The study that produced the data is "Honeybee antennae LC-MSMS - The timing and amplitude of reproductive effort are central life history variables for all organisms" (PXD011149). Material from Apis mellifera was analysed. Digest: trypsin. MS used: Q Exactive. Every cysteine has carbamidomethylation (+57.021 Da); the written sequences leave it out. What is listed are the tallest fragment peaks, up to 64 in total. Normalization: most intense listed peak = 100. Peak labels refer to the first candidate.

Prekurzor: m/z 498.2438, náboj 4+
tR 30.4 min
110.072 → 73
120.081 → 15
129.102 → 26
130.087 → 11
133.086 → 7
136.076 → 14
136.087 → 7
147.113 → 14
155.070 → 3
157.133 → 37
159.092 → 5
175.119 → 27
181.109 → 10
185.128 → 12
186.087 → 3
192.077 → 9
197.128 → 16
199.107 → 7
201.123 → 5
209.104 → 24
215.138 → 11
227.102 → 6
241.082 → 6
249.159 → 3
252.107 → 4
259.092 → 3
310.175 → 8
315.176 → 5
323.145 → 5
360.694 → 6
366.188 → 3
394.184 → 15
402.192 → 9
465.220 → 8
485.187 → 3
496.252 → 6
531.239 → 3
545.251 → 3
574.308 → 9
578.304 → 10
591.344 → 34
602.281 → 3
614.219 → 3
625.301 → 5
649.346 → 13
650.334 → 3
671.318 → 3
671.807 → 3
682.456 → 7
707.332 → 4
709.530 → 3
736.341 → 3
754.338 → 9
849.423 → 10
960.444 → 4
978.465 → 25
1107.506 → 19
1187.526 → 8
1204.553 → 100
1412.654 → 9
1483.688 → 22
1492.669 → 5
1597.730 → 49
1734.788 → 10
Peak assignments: y9 at 1204.553, imm. H at 110.072, y13 at 1597.730, a2 at 157.133, y4 at 591.344, y1 at 175.119, y7 at 978.465, internal-AH at 209.104, y12 at 1483.688, y8 at 1107.506, internal-AHNA at 394.184, imm. Y at 136.076, b7 at 649.346, b2 at 185.128, y14 at 1734.788, internal-AH-CO at 181.109, b6 at 578.304, y6 at 849.423, y4-NH3 at 574.308, y11 at 1412.654, y9^3+ at 402.192, y9-NH3 at 1187.526, internal-PE-CO at 199.107, y5^2+ at 360.694, internal-PE at 227.102, internal-EE-H2O at 241.082, internal-AHN at 323.145, y7-H2O at 960.444, internal-PEEE at 485.187, internal-EE at 259.092, y8-H2O^2+ at 545.251, internal-NA at 186.087, y10^2+ at 671.318
Best hit: ALAHNAAHPEEEEPYRR
Est. probability: 0.99
Could also be: -
Monoisotopic mass: 1988.9453 Da | Mass error: +0.4 ppm | Share of listed intensity explained: 73% | Bond coverage: 13 of 16 | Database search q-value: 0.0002 | From protein: Endocuticle structural glycoprotein SgAbd-1 (LOC724624, A0A7M7FXX6) | Observed mass: 1988.946 Da | Order taken from the database: A1-L2, P14-R16